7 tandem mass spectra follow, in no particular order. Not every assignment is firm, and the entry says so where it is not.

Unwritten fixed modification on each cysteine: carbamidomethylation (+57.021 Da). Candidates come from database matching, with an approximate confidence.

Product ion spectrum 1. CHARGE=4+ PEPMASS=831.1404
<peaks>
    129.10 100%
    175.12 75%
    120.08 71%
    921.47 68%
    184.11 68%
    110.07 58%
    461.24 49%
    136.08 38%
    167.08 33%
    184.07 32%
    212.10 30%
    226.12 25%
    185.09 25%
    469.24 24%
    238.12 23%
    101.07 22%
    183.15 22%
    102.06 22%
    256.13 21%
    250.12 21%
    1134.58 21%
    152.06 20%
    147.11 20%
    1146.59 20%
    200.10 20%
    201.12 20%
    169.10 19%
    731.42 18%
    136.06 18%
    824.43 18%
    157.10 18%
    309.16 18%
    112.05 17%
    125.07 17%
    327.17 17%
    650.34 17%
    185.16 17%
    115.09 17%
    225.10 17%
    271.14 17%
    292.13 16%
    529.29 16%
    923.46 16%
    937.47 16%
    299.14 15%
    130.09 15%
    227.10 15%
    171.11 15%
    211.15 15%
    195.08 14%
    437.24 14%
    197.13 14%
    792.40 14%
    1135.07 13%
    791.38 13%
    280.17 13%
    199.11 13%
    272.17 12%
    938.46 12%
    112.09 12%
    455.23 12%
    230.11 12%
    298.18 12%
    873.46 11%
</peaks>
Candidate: NPPSAAQAAM[Oxidation]PSLKPYHTQS[Phospho]PQPPHMNVAR with an M+2 precursor
Match probability: 35%
Close rivals: NPPSAAQAAM[Oxidation]PS[Phospho]LKPYHTQ[Deamidated]SPQPPHMNVAR with an M+1 precursor (prob. 5%); another sequence or form (prob. 60%)
Explained peaks (first sequence): y1 at 175.12; y8 at 921.47; a2 at 184.11; immonium H at 110.07; y8^2+ at 461.24; immonium Y at 136.08; b2 at 212.10; internal PSA-H2O at 238.12; immonium Q at 101.07; internal PSA at 256.13; y10 at 1146.59; b3 at 309.16; internal PSAA at 327.17; internal AAQ at 271.14; b3-NH3 at 292.13; b2-NH3 at 195.08; internal PSL-H2O at 280.17; immonium R-NH3 at 112.09; internal PSAAQ at 455.23; internal SAA at 230.11; internal PSL at 298.18

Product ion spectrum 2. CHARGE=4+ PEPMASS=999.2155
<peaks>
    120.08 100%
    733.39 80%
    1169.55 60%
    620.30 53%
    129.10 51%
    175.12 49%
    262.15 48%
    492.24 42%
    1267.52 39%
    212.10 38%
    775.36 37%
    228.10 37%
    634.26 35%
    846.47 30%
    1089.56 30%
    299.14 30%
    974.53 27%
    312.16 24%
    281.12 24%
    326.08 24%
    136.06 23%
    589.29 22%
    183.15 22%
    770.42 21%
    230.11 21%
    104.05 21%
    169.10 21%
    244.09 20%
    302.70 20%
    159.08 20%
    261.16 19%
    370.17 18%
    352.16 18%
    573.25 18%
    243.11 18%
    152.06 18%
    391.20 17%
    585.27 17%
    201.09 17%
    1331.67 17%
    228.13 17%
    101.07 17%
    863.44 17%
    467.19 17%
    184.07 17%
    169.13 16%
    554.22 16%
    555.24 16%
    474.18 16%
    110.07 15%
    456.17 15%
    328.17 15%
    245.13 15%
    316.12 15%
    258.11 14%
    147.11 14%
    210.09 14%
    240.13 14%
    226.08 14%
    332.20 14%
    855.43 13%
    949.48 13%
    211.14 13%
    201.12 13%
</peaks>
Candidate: S[Phospho]SAAADSIANSNINTTHLDPVDAAIMNQDQIIQTESR with an M+2 precursor
Match probability: 45%
Close rivals: SS[Phospho]AAADSIANSNINTTHLDPVDAAIMNQDQIIQTESR with an M+2 precursor (prob. 30%); SSAAADS[Phospho]IANSNINTTHLDPVDAAIMNQDQIIQTESR with an M+2 precursor (prob. 5%); another sequence or form (prob. 20%)
Positional isomers that this scan does not fully resolve.
Explained peaks (first sequence): y6 at 733.39; y5 at 620.30; y1 at 175.12; y2 at 262.15; y4 at 492.24; internal SAA-H2O at 212.10; b3-H3PO4 at 228.10; y7 at 846.47; y9 at 1089.56; b4-H3PO4 at 299.14; y8 at 974.53; internal DPV at 312.16; b3 at 326.08; internal SAA at 230.11; immonium M at 104.05; b5-H3PO4 at 370.17; y3 at 391.20; y11 at 1331.67; immonium Q at 101.07; immonium H at 110.07; y2-NH3 at 245.13; internal AAD at 258.11

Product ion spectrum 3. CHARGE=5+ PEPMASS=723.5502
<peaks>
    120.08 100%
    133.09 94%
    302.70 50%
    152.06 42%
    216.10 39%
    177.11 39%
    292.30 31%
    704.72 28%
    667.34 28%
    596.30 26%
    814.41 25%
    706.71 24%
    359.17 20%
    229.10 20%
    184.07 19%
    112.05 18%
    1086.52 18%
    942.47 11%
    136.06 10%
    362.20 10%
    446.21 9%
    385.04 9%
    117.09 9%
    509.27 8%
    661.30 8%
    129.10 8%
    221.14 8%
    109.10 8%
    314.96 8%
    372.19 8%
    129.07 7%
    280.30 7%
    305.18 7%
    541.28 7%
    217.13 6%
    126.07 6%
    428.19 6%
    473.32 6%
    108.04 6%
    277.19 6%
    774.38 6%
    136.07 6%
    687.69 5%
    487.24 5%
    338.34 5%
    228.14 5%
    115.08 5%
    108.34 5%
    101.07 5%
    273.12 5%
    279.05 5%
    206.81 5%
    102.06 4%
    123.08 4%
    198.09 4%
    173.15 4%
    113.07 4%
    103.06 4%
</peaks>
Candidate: TNPFNSITT[Phospho]PGGLVSPTAGASSAFGLGSGAFASFGSAK with an M+2 precursor
Match probability: 40%
Close rivals: TNPFNSITTPGGLVS[Phospho]PTAGASSAFGLGSGAFASFGSAK with an M+2 precursor (prob. 30%); TNPFNSIT[Phospho]TPGGLVSPTAGASSAFGLGSGAFASFGSAK with an M+2 precursor (prob. 10%); another sequence or form (prob. 20%)
Positional isomers that this scan does not fully resolve.
Explained peaks (first sequence): immonium F at 120.08; b2 at 216.10; y7 at 667.34; y6 at 596.30; y8 at 814.41; internal NPF at 359.17; y12 at 1086.52; y10 at 942.47; y4 at 362.20; internal PFNS at 446.21; y5 at 509.27; y1-H2O at 129.10; y3 at 305.18; b7 at 774.38; internal GGL at 228.14; internal GSGA at 273.12; b2-H2O at 198.09

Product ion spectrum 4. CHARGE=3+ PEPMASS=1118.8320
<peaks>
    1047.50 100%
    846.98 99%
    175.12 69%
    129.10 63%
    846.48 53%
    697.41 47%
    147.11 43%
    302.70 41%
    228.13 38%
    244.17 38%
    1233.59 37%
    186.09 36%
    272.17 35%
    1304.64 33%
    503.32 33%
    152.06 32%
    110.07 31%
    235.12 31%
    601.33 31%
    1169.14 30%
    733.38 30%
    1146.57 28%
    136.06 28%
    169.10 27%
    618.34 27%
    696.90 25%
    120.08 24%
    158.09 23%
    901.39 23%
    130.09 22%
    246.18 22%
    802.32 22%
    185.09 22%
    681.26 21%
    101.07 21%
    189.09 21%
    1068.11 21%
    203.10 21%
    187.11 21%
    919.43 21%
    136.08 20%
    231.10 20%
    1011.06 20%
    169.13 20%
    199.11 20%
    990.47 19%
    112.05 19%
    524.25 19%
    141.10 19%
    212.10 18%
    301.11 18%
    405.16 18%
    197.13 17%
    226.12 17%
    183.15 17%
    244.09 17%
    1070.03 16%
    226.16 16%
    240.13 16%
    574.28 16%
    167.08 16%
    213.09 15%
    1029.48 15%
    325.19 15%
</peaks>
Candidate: TEPHS[Phospho]GNVSEAGDLASTTDVASVGAADDDKEVK with an M+2 precursor
Match probability: 45%
Close rivals: TEPHSGNVS[Phospho]EAGDLASTTDVASVGAADDDKEVK with an M+2 precursor (prob. 25%); T[Phospho]EPHSGNVSEAGDLASTTDVASVGAADDDKEVK with an M+2 precursor (prob. 15%); another sequence or form (prob. 15%)
Positional isomers that this scan does not fully resolve.
Explained peaks (first sequence): y10 at 1047.50; y1-H2O at 129.10; y1 at 147.11; internal VGA at 228.13; y12 at 1233.59; y13 at 1304.64; y4 at 503.32; immonium H at 110.07; y6 at 733.38; y11 at 1146.57; y5 at 618.34; y1-NH3 at 130.09; y2 at 246.18; b13^2+ at 681.26; a2 at 203.10; y8 at 919.43; b2 at 231.10; y9 at 990.47; y10^2+ at 524.25; internal STTD at 405.16; internal AGD at 244.09; b2-H2O at 213.09; y10-H2O at 1029.48

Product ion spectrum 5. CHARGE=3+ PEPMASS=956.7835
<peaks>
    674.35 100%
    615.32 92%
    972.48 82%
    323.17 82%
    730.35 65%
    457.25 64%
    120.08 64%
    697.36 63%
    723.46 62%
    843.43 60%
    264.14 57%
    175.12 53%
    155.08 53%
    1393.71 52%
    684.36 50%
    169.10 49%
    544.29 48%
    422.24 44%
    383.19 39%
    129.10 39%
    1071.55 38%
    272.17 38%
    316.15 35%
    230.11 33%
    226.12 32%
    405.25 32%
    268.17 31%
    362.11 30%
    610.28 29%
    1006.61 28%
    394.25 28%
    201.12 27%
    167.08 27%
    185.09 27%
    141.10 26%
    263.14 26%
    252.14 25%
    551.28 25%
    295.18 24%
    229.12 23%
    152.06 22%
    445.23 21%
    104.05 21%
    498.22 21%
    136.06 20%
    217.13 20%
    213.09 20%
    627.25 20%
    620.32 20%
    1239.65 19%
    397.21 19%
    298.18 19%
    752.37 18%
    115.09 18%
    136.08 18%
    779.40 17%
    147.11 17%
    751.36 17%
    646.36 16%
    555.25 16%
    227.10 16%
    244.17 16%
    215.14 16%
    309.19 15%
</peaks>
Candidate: AES[Phospho]PPPLPGIDDGM[Oxidation]PGPAVELDASPANR with an M+2 precursor
Match probability: 90%
Close rivals: none
Explained peaks: b7-H3PO4 at 674.35; y6 at 615.32; y9 at 972.48; internal PGPA at 323.17; y7 at 730.35; y4 at 457.25; y14^2+ at 697.36; y8 at 843.43; y5-NH3^2+ at 264.14; y1 at 175.12; y14 at 1393.71; y5 at 544.29; internal PGPAV at 422.24; internal PGID at 383.19; y10 at 1071.55; internal GPA at 226.12; internal PPPL at 405.25; internal LPG at 268.17; internal S[Phospho]PP at 362.11; internal PGP at 252.14; internal PGPAVE at 551.28; immonium M at 104.05; internal PGIDD at 498.22; y12^2+ at 620.32; internal PAVE at 397.21; internal PGIDDG at 555.25

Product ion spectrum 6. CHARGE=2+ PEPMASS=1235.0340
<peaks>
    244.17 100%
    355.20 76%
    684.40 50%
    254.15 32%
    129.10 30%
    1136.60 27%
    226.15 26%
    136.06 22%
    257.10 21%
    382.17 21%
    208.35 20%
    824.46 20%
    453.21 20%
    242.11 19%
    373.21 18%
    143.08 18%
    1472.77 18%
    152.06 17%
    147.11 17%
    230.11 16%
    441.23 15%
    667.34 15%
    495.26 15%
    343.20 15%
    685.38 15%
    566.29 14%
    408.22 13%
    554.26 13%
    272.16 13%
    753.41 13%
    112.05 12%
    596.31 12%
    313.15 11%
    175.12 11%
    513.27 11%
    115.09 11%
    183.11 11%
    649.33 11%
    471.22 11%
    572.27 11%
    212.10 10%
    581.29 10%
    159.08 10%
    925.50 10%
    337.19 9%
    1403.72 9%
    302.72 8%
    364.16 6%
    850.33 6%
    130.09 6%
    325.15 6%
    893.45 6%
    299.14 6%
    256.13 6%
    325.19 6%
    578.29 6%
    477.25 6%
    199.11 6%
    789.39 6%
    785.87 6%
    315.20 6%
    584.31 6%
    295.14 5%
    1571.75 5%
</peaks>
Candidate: LSAASTAT[Phospho]PSAVAS[Phospho]ATAS[Phospho]PTLEPK
Match probability: 40%
Close rivals: LSAASTATPS[Phospho]AVAS[Phospho]ATAS[Phospho]PTLEPK (prob. 10%); LSAASTAT[Phospho]PS[Phospho]AVASATAS[Phospho]PTLEPK (prob. 10%); LSAAST[Phospho]AT[Phospho]PSAVASATAS[Phospho]PTLEPK (prob. 5%); another sequence or form (prob. 35%)
Positional isomers that this scan does not fully resolve.
Explained peaks (first sequence): y2 at 244.17; y3-H2O at 355.20; y6 at 684.40; b3-H2O at 254.15; y1-H2O at 129.10; y2-H2O at 226.15; y8-H3PO4 at 824.46; y3 at 373.21; internal AA at 143.08; y1 at 147.11; internal SAA at 230.11; internal PTLE at 441.23; b4 at 343.20; b3 at 272.16; y7-H3PO4 at 753.41; b6-H2O at 513.27; internal AA-CO at 115.09; b2-H2O at 183.11; internal SAA-H2O at 212.10; internal SA at 159.08; y9-H3PO4 at 925.50; y1-NH3 at 130.09; internal PSA at 256.13; b4-H2O at 325.19; internal PT at 199.11; a4 at 315.20; b7-H2O at 584.31

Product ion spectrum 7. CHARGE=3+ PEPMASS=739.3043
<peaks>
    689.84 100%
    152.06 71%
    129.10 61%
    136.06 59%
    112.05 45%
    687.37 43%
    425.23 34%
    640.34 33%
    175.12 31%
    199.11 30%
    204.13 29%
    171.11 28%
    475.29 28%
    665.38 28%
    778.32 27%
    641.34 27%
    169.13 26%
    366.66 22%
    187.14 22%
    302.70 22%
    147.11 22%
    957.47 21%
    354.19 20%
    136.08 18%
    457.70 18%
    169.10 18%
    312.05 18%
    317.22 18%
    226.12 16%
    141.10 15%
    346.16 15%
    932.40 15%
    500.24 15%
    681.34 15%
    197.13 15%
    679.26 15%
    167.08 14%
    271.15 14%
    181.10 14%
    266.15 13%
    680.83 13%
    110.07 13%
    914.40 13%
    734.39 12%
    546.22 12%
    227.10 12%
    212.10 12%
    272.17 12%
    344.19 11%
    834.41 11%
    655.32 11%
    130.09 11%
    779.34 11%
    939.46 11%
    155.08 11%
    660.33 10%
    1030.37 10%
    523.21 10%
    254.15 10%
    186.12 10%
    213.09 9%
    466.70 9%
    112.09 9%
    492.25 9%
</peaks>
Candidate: RNT[Phospho]ASS[Phospho]VATLS[Phospho]SNPDGTLGK
Match probability: 20%
Close rivals: RNT[Phospho]ASS[Phospho]VAT[Phospho]LSSNPDGTLGK (prob. 20%); RNT[Phospho]AS[Phospho]SVAT[Phospho]LSSNPDGTLGK (prob. 20%); RNT[Phospho]AS[Phospho]SVATLS[Phospho]SNPDGTLGK (prob. 15%); another sequence or form (prob. 25%)
Positional isomers that this scan does not fully resolve.
Explained peaks (first sequence): y1-H2O at 129.10; y7 at 687.37; b4-H3PO4 at 425.23; y2 at 204.13; y5 at 475.29; b7-H3PO4 at 778.32; y1 at 147.11; y10-H3PO4 at 957.47; b3-H3PO4 at 354.19; y3 at 317.22; b6-H3PO4 at 679.26; b2 at 271.15; y7^2+ at 344.19; y1-NH3 at 130.09; b9-H2O at 1030.37; b4 at 523.21; y2-H2O at 186.12; immonium R-NH3 at 112.09

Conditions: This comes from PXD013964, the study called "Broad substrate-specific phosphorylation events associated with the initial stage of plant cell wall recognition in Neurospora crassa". Biological source: Neurospora crassa. Cleavage enzyme: trypsin. The mass spectrometer used for acquisition was Q Exactive.